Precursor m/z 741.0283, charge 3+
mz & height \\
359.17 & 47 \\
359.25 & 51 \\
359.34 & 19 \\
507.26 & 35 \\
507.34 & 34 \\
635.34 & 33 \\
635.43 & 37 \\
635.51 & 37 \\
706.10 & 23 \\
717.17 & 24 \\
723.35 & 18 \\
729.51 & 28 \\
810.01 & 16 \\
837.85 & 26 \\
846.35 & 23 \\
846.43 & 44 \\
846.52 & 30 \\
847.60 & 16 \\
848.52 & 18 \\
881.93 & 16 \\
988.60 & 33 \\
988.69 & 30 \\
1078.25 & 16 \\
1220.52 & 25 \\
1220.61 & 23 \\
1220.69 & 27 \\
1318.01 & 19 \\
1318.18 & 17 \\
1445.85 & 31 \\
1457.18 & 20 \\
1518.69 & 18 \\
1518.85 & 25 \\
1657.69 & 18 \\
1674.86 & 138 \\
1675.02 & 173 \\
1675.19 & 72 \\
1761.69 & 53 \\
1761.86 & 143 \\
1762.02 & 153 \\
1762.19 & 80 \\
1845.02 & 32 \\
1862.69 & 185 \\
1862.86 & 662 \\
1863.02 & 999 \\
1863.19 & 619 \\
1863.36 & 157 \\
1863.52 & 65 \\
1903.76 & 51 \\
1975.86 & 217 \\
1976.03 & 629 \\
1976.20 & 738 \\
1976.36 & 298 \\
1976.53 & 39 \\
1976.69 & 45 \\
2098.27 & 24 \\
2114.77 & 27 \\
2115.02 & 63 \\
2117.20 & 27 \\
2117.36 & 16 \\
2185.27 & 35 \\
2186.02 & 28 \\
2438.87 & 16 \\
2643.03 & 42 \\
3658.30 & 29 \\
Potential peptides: {"NMITSGVNNLYNHYPQIDK": 0.90}
Modifications: none
Chemical formula: C97H149N27O31S
Bonds covered: 5 of 18
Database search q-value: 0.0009
Observed mass: 2220.063 Da
Residues the ladder does not order: N1-M2, G6-V7, N8-K19
Annotation: 359.25: b3 | 507.26: y12+++ | 837.85: y14++ | 988.60: y17++ | 1518.85: y12 | 1675.02: y14 | 1762.02: y15 | 1845.02: y16-H2O | 1863.02: y16 | 1976.20: y17

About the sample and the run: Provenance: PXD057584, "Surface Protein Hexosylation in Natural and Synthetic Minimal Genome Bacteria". Organisms in this study: Mycoplasmoides genitalium G37 and Mycoplasma mycoides subsp. capri str. GM12. The sample: strain: JCVI-Syn3A; material: membrane-enriched cell fraction; genotype: synthetic minimal genome; medium: SP4 medium with 3 mg/mL maltose; time: stationary phase; extract: trypsin/Lys-C digest, C18 cleanup. Protein cleavage by trypsin. The mass spectrometer was LTQ Orbitrap Velos Pro. Fragment tolerance: 0.5 m/z.